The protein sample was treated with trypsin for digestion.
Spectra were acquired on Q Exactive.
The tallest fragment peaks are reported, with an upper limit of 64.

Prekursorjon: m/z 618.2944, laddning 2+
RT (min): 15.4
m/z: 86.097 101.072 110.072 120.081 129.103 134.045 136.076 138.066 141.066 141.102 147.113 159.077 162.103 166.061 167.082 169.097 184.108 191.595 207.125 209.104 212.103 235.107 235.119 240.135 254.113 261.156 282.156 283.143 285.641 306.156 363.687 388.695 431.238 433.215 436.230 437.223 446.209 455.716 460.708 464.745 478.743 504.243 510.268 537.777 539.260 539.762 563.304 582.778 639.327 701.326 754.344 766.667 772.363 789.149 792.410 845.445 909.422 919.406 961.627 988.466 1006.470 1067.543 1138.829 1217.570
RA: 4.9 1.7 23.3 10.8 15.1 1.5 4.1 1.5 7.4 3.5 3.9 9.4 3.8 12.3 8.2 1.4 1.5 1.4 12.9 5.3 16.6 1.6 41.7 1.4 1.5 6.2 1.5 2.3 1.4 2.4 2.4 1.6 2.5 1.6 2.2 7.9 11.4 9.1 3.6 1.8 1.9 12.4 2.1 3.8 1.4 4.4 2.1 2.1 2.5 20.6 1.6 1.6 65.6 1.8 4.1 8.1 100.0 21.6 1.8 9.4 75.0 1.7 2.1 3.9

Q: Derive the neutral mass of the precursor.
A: (m/z − 1.00728) × 2 = 1234.574 Da.

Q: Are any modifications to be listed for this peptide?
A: No, none.

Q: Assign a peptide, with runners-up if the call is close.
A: ASAPHATRYFD (0.99)

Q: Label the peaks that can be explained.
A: y1 at 134.05, y5 at 701.33, y6 at 772.36, y7 at 909.42, y8 at 1006.47, y9^2 at 539.26, y10^2 at 582.78, b2 at 159.08, b8 at 792.41, y8-H2O at 988.47, b2-H2O at 141.07, b3-H2O at 212.10, internal AP-CO at 141.10, internal AP at 169.10, internal PH-CO at 207.13, internal HA at 209.10, internal PH at 235.12, internal APH at 306.16, internal PHATR at 563.30, immonium H at 110.07, immonium F at 120.08, immonium Y at 136.08

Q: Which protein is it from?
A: Chitin-binding protein CbpD (cbpD, Q9I589), residues 125 to 135.

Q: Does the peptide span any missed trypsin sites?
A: missed=1; after R8.

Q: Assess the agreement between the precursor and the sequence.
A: The m/z calculates to 618.2938, so the error is +0.9 ppm.